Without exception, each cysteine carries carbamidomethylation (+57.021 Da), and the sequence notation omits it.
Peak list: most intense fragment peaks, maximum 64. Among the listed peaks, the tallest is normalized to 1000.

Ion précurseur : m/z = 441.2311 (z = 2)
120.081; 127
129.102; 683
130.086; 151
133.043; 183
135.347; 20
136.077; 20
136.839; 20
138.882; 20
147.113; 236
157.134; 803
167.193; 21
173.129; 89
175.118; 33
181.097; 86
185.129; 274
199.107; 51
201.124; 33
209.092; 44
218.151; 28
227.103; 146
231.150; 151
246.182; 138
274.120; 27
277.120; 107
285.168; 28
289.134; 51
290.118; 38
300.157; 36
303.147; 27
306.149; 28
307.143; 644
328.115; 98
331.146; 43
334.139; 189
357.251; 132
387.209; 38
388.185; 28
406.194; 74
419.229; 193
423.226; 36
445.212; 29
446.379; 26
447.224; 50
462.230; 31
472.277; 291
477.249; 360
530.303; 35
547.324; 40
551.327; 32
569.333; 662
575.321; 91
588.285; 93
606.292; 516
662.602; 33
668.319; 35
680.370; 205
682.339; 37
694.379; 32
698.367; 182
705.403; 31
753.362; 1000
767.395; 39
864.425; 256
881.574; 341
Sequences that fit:
- KFEGLCK | secure
Chemical formula: C39H64N10O11S | Explained intensity: 48% | Bonds covered: 6 of 6 | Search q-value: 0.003 | Precursor neutral mass: 880.448 Da | Stretches of unproven order: none
Annotation: 120.081 (Imm-F); 129.102 (y1-18); 130.086 (y1-17); 133.043 (Imm-C(cam)); 147.113 (y1); 289.134 (y2-18); 290.118 (y2-17); 300.157 (int EGL); 307.143 (y2); 331.146 (int GLC); 334.139 (int FEG); 388.185 (b3-17); 445.212 (b4-17); 447.224 (int FEGL); 462.230 (b4); 477.249 (y4); 547.324 (a5); 575.321 (b5); 588.285 (y5-18); 606.292 (y5); 753.362 (y6)

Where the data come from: The study covers Spodoptera frugiperda and Trichoplusia ni. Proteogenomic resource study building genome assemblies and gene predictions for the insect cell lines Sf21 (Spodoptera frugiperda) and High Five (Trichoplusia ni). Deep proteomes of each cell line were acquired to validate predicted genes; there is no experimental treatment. The sample: strain: High Five; material: cells; extract: tryptic peptides, high pH reversed-phase prefractionated; method: MaxQuant Andromeda peak list, HCD FTMS. Cleavage enzyme: trypsin. Fragments with a clear isotope pattern were recalculated as singly charged ions.